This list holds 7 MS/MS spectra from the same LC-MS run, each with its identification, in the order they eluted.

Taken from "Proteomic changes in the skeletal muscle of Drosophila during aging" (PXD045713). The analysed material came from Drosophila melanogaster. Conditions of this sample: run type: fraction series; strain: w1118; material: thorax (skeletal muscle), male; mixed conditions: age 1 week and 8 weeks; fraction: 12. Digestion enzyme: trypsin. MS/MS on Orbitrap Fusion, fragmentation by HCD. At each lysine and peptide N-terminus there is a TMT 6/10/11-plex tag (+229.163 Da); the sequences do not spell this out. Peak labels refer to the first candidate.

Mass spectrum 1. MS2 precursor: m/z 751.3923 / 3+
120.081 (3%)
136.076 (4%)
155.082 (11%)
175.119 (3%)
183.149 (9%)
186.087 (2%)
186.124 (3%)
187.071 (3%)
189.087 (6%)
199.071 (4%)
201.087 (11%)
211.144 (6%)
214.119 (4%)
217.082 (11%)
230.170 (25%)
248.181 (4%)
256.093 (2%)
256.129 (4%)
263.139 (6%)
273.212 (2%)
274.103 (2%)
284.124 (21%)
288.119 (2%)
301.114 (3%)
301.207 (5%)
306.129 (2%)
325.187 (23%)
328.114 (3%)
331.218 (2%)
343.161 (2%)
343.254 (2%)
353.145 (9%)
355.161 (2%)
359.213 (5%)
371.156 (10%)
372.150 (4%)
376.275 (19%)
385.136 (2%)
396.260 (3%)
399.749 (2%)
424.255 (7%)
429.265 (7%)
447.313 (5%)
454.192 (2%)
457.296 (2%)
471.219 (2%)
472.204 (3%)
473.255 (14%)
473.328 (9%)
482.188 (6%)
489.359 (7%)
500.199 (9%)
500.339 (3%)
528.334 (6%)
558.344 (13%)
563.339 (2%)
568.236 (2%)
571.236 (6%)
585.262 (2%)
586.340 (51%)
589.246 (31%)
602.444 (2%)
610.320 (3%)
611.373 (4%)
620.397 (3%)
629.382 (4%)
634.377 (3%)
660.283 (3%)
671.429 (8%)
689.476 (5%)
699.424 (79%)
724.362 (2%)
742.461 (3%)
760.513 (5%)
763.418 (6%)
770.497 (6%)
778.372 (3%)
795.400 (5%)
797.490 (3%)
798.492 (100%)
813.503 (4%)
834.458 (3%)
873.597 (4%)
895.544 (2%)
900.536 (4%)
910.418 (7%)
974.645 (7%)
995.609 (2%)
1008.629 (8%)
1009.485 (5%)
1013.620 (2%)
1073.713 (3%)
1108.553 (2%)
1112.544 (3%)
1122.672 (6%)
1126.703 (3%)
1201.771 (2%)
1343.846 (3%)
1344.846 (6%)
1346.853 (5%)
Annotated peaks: 306.13 -> y3; 589.25 -> y6; 660.28 -> y7; 359.21 -> b1; 473.26 -> b2; 586.34 -> b3; 699.42 -> b4; 798.49 -> b5; 895.54 -> b6; 1008.63 -> b7; 1122.67 -> b8; 201.09 -> y2-H2O; 288.12 -> y3-H2O; 571.24 -> y6-H2O; 331.22 -> a1; 558.34 -> a3; 671.43 -> a4; 770.50 -> a5; 155.08 -> internal PG; 183.15 -> internal PI-CO; 186.09 -> internal NA; 186.12 -> internal NV-CO; 187.07 -> internal GE; 189.09 -> internal ES-CO; 199.07 -> internal ES-H2O; 211.14 -> internal PI; 214.12 -> internal NV; 217.08 -> internal ES; 256.09 -> internal GES-H2O; 274.10 -> internal GES; 284.12 -> internal PGE; 301.11 -> internal GEN; 325.19 -> internal PIN; 355.16 -> internal APGE; 371.16 -> internal PGES; 372.15 -> internal GENA; 424.26 -> internal VPIN; 500.20 -> internal PGESE; 610.32 -> internal PINVGE; 230.17 -> cleaved tag
Best candidate: ENLIVPINVGENAAPGESEA (secure)
Chemical formula: C94[13C]4H159N24[15N]O35; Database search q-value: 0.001; Protein match: MOB kinase activator-like 4 (Mob4, Q7K0E3)

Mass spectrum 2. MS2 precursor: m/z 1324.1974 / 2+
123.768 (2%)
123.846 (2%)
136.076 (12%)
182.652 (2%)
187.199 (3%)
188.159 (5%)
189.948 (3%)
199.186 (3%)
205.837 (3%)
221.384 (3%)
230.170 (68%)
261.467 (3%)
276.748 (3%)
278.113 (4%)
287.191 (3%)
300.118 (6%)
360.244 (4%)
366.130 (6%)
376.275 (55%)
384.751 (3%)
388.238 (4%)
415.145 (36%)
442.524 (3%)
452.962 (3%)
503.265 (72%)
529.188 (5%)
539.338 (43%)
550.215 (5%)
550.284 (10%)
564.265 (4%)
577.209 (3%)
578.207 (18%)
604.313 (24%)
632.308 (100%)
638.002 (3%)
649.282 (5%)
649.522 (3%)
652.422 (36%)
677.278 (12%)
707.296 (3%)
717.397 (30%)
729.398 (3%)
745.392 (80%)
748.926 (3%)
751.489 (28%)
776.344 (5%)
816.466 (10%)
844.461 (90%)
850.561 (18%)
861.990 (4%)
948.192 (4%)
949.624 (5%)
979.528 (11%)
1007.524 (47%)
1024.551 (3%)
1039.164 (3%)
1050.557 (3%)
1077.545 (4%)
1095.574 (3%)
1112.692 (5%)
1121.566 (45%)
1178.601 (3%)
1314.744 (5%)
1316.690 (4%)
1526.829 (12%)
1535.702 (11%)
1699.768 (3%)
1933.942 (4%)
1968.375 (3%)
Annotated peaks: 376.28 -> y1; 539.34 -> y2; 652.42 -> y3; 751.49 -> y4; 850.56 -> y5; 949.62 -> y6; 1112.69 -> y7; 1314.74 -> y9; 1526.83 -> y11; 287.19 -> b1; 388.24 -> b2; 503.27 -> b3; 632.31 -> b4; 745.39 -> b5; 844.46 -> b6; 1007.52 -> b7; 1121.57 -> b8; 1535.70 -> b12; 360.24 -> a2; 604.31 -> a4; 717.40 -> a5; 816.47 -> a6; 979.53 -> a7; 278.11 -> internal YN; 300.12 -> internal PDS; 366.13 -> internal SDY; 415.15 -> internal PDSD; 578.21 -> internal PDSDY; 677.28 -> internal PDSDYV; 136.08 -> imm(Y); 230.17 -> cleaved tag
Best candidate: GTDEIVYNPDSDYVVVIYK (secure)
Chemical formula: C116[13C]8H189N23[15N]2O38; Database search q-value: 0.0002

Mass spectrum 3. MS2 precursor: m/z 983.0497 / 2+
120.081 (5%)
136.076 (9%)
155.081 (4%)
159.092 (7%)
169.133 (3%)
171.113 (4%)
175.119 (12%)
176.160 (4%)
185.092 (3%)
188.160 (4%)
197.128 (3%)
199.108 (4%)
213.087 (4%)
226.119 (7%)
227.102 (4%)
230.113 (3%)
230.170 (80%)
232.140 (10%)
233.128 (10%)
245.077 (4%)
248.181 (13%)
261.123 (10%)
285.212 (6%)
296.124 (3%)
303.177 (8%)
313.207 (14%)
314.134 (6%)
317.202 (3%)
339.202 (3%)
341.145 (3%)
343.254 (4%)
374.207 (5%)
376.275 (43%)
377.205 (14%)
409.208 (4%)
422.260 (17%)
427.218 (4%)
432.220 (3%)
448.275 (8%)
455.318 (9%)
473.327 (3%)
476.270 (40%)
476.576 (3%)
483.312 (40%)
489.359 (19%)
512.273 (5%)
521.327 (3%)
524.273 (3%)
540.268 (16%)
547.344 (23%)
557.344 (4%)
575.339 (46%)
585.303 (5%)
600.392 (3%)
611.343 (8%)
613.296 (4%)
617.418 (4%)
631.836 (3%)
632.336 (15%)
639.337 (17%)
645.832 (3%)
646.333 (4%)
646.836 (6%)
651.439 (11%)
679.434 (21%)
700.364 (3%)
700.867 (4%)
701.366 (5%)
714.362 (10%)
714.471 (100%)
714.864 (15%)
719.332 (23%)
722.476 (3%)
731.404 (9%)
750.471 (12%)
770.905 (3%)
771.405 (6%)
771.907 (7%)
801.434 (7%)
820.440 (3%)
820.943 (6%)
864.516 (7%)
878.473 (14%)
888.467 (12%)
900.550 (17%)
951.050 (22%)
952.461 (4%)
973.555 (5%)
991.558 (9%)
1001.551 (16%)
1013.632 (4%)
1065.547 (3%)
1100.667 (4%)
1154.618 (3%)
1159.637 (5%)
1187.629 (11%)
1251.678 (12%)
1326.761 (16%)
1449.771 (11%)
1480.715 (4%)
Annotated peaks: 376.28 -> y1; 489.36 -> y2; 617.42 -> y3; 714.47 -> y4; 900.55 -> y5; 1013.63 -> y6; 1100.67 -> y7; 1326.76 -> y9; 377.21 -> b1; 540.27 -> b2; 639.34 -> b3; 952.46 -> b6; 1065.55 -> b7; 600.39 -> y3-NH3; 476.27 -> b2-CH4SO; 575.34 -> b3-CH4SO; 801.43 -> b5-CH4SO; 888.47 -> b6-CH4SO; 1001.55 -> b7-CH4SO; 1187.63 -> b8-CH4SO; 512.27 -> a2; 611.34 -> a3; 951.05 -> precursor-CH4SO²⁺; 296.12 -> internal PES-H2O; 314.13 -> internal PES; 339.20 -> internal PQI; 427.22 -> internal PESL; 613.30 -> internal PESLW; 136.08 -> imm(Y); 159.09 -> imm(W); 230.17 -> cleaved tag
Best candidate: M[+15.9949]YVPESLWPQIK (secure)
Chemical formula: C87[13C]8H147N17[15N]2O23S; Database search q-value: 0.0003; Protein match: Multifunctional fusion protein (P5CDh1, Q8T3P0)

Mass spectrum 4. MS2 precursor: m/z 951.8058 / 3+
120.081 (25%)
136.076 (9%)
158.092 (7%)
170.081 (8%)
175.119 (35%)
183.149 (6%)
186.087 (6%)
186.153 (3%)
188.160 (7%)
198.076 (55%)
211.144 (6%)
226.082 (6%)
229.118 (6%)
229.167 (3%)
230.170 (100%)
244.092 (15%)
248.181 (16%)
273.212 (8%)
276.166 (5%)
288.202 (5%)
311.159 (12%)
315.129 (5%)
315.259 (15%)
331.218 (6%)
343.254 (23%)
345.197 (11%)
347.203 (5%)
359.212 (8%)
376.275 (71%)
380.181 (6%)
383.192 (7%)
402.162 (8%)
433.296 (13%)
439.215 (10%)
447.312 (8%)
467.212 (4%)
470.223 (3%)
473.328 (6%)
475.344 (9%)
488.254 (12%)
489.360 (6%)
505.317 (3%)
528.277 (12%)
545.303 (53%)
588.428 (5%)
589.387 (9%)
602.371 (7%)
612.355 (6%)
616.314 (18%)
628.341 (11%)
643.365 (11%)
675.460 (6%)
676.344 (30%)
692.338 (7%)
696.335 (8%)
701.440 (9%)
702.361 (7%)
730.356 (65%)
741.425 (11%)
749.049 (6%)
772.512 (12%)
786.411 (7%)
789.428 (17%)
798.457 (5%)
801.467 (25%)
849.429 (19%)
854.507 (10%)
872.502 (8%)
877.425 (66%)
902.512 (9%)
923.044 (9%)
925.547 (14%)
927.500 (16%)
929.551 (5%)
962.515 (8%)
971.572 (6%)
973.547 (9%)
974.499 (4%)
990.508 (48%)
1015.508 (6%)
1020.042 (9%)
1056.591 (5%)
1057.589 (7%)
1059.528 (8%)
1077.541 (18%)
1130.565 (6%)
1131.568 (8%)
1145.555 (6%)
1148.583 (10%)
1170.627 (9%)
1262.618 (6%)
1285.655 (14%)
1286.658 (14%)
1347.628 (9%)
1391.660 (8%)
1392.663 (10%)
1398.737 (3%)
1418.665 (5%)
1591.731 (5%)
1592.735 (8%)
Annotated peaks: 175.12 -> y1; 276.17 -> y2; 347.20 -> y3; 545.30 -> y5; 676.34 -> y6; 789.43 -> y7; 902.51 -> y8; 973.55 -> y9; 359.21 -> b1; 488.25 -> b2; 616.31 -> b3; 730.36 -> b4; 877.43 -> b5; 990.51 -> b6; 1077.54 -> b7; 1148.58 -> b8; 1262.62 -> b9; 1391.66 -> b10; 158.09 -> y1-NH3; 528.28 -> y5-NH3; 1056.59 -> y10-CH4SO; 1170.63 -> y11-CH4SO; 1285.66 -> y12-CH4SO; 1398.74 -> y13-CH4SO; 1059.53 -> b7-H2O; 1130.57 -> b8-H2O; 331.22 -> a1; 702.36 -> a4; 849.43 -> a5; 962.52 -> a6; 315.13 -> internal ANE; 402.16 -> internal SANE; 120.08 -> imm(F); 230.17 -> cleaved tag; 1131.57 -> b8-H2O 13C; 1286.66 -> y12-CH4SO 13C; 1392.66 -> b10 13C
Best candidate: EEQNFISANEIDNM[+15.9949]ALIMPTATR (secure)
Chemical formula: C118[13C]4H198N31[15N]O42S2; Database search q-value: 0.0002; Protein match: Ryanodine receptor (RyR, Q24498)

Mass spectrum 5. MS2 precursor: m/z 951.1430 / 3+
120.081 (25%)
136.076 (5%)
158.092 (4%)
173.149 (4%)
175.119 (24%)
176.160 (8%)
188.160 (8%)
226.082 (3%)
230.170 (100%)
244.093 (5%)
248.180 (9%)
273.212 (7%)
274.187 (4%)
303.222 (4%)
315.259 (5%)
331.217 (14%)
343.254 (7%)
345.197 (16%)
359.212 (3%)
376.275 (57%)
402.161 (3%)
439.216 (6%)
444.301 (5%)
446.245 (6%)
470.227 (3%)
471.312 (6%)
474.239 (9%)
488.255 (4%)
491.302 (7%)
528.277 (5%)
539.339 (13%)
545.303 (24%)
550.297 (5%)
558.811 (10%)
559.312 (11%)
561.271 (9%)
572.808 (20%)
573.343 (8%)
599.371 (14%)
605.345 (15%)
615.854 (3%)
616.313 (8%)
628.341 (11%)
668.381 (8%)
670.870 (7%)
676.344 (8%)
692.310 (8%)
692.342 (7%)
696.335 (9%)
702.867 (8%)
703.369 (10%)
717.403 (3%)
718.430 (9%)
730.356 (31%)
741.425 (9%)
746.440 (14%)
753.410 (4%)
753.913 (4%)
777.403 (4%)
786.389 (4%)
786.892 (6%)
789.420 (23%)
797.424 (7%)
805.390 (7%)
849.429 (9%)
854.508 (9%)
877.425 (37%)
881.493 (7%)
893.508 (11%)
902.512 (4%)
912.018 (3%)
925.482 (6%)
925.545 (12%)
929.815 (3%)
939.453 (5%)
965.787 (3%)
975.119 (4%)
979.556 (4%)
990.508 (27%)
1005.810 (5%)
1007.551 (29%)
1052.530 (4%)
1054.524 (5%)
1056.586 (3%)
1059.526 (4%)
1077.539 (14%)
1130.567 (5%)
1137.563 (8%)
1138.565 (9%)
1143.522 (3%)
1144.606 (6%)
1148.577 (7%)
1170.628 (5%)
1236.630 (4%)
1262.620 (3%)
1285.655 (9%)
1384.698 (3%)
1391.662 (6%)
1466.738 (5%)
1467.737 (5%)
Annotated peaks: 376.28 -> y1; 539.34 -> y2; 668.38 -> y3; 797.42 -> y4; 925.48 -> y5; 1054.52 -> y6; 343.25 -> b1; 471.31 -> b2; 599.37 -> b3; 746.44 -> b4; 893.51 -> b5; 1007.55 -> b6; 1144.61 -> b7; 572.81 -> b7²⁺; 702.87 -> b9²⁺; 1137.56 -> y7-CH4SO; 1236.63 -> y8-CH4SO; 315.26 -> a1; 979.56 -> a6; 929.82 -> precursor-CH4SO³⁺; 120.08 -> imm(F); 136.08 -> imm(Y); 230.17 -> cleaved tag; 703.37 -> b9²⁺ 13C; 1138.57 -> y7-CH4SO 13C
Best candidate: LQQFFNHIM[+15.9949]FVM[+15.9949]EQEEYK (secure)
Chemical formula: C125[13C]8H197N27[15N]2O36S2; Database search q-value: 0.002

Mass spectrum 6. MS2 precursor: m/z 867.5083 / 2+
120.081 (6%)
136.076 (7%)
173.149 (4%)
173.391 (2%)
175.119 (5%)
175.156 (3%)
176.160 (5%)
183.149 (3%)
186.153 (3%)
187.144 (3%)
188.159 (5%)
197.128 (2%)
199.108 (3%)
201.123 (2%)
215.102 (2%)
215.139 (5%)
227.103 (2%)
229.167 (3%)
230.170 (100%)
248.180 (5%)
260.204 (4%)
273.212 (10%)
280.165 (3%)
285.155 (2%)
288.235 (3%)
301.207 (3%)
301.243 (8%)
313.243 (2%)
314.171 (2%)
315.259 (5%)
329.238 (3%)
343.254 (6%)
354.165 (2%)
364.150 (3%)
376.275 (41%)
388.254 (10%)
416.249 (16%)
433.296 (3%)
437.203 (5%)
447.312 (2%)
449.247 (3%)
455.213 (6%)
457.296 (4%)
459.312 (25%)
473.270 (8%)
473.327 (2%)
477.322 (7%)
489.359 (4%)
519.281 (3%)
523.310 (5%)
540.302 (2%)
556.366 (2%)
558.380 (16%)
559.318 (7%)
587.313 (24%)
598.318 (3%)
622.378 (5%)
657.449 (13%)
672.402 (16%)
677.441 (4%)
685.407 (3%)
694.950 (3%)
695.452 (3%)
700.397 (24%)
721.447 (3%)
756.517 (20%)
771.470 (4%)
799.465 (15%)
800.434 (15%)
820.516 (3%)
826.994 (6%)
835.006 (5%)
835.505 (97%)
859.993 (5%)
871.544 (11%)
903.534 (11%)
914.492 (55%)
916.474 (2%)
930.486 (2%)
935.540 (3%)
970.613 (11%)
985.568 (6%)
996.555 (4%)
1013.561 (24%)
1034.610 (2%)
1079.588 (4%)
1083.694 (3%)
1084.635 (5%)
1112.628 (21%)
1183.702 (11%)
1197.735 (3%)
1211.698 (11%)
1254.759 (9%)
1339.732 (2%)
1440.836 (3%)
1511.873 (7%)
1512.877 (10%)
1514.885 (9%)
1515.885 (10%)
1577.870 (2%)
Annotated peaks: 376.28 -> y1; 523.31 -> y2; 622.38 -> y3; 721.45 -> y4; 820.52 -> y5; 935.54 -> y6; 1034.61 -> y7; 416.25 -> b1; 473.27 -> b2; 587.31 -> b3; 700.40 -> b4; 799.47 -> b5; 914.49 -> b6; 1013.56 -> b7; 1112.63 -> b8; 1211.70 -> b9; 459.31 -> y2-CH4SO; 558.38 -> y3-CH4SO; 657.45 -> y4-CH4SO; 756.52 -> y5-CH4SO; 871.54 -> y6-CH4SO; 970.61 -> y7-CH4SO; 1083.69 -> y8-CH4SO; 1197.74 -> y9-CH4SO; 1254.76 -> y10-CH4SO; 388.25 -> a1; 559.32 -> a3; 672.40 -> a4; 771.47 -> a5; 985.57 -> a7; 1084.64 -> a8; 1183.70 -> a9; 835.51 -> precursor-CH4SO²⁺; 285.16 -> internal GNI; 314.17 -> internal VDV; 230.17 -> cleaved tag
Best candidate: WGNIVDVVVM[+15.9949]K (secure)
Chemical formula: C74[13C]8H134N16[15N]2O20S; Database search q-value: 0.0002

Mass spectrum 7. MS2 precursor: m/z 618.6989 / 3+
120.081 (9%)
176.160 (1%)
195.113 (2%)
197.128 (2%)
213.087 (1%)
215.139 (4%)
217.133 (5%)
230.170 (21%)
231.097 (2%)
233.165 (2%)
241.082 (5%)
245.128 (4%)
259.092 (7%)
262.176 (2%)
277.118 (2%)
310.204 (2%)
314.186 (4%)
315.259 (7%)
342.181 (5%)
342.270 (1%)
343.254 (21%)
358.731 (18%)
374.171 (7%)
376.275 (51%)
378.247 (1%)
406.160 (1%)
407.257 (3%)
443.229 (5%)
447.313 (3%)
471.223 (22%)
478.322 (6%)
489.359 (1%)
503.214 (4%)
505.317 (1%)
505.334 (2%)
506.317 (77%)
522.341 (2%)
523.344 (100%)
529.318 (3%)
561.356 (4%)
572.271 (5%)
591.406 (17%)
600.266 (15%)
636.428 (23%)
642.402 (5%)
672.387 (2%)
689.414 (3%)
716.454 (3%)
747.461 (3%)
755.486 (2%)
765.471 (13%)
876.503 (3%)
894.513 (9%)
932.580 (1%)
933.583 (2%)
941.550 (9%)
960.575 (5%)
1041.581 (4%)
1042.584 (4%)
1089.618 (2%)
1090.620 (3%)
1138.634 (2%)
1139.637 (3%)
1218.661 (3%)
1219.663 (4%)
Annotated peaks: 376.28 -> y1; 523.34 -> y2; 262.18 -> y2²⁺; 636.43 -> y3; 765.47 -> y4; 894.51 -> y5; 1041.58 -> y6; 1138.63 -> y7; 343.25 -> b1; 506.32 -> b2; 716.45 -> b4; 960.58 -> b6; 1089.62 -> b7; 1218.66 -> b8; 505.33 -> y2-H2O; 310.20 -> y3-NH3²⁺; 747.46 -> y4-H2O; 876.50 -> y5-H2O; 315.26 -> a1; 478.32 -> a2; 591.41 -> a3; 932.58 -> a6; 195.11 -> internal PP; 217.13 -> internal PF-CO; 231.10 -> internal EE-CO; 241.08 -> internal EE-H2O; 245.13 -> internal PF; 259.09 -> internal EE; 277.12 -> internal FE; 342.18 -> internal PPF; 374.17 -> internal PFE; 406.16 -> internal FEE; 471.22 -> internal PPFE; 503.21 -> internal PFEE; 600.27 -> internal PPFEE; 120.08 -> imm(F); 230.17 -> cleaved tag; 1042.58 -> y6 13C; 1090.62 -> b7 13C; 1139.64 -> y7 13C; 1219.66 -> b8 13C
Best candidate: IYIPPFEEIFK (secure)
Chemical formula: C87[13C]8H142N14[15N]2O21; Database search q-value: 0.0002; Protein match: Pre-mRNA-splicing factor CWC22 homolog (ncm, Q9VJ87)